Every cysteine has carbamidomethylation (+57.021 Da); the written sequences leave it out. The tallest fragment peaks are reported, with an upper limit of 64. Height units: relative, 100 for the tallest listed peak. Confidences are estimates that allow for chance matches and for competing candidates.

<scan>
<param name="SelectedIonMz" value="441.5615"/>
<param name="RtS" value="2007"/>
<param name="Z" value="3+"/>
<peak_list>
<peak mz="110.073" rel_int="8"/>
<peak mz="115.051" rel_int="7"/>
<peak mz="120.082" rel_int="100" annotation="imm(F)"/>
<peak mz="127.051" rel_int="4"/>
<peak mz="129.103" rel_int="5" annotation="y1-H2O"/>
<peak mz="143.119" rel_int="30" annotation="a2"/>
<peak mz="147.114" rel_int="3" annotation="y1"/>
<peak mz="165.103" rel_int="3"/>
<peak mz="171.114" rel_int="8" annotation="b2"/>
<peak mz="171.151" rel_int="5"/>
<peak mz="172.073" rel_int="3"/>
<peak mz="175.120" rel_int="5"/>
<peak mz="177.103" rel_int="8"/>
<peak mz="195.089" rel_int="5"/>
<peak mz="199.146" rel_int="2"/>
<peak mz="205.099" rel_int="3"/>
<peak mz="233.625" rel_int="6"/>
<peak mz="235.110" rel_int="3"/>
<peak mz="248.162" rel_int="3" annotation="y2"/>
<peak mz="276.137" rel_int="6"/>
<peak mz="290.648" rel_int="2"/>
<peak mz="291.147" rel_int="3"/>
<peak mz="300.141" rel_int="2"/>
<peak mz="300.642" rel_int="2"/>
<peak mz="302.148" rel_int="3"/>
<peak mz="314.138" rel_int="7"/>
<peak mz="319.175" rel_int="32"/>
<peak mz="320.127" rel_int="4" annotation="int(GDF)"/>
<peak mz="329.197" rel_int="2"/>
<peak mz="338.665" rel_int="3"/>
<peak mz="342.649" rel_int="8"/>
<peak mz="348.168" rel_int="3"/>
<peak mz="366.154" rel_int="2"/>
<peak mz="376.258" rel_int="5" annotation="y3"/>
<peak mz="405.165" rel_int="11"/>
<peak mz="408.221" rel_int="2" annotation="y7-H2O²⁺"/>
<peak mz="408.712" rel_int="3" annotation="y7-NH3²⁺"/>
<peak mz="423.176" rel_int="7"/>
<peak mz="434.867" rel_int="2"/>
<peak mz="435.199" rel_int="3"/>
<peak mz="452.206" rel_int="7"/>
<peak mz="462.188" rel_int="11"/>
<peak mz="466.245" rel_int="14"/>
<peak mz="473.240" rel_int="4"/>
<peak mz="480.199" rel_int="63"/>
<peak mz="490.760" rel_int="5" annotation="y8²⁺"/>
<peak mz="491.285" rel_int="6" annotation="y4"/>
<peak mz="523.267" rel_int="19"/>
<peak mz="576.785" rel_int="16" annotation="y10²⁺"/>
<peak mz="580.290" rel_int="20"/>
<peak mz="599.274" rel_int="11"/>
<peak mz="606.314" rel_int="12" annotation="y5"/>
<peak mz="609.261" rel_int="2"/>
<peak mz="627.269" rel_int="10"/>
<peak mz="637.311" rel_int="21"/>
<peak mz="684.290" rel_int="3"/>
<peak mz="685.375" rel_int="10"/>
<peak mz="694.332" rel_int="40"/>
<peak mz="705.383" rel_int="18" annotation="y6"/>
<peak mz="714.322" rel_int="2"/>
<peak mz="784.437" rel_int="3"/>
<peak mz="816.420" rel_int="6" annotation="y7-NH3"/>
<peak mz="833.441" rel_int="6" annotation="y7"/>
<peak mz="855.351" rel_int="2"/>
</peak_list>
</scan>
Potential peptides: {"AVGDFQVDDKTK": "high, 99%"}
Modifications: none; Precursor error: +8.5 ppm; Matched intensity: 36%; Protein: Neuronal acetylcholine receptor subunit alpha-3 (CHRNA3, P32297); Residues: 127-138; Measured neutral mass: 1321.663 Da; Residues the ladder does not order: A1-V2, G3-D4

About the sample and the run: Sample: Homo sapiens. Fragmentation technique: HCD.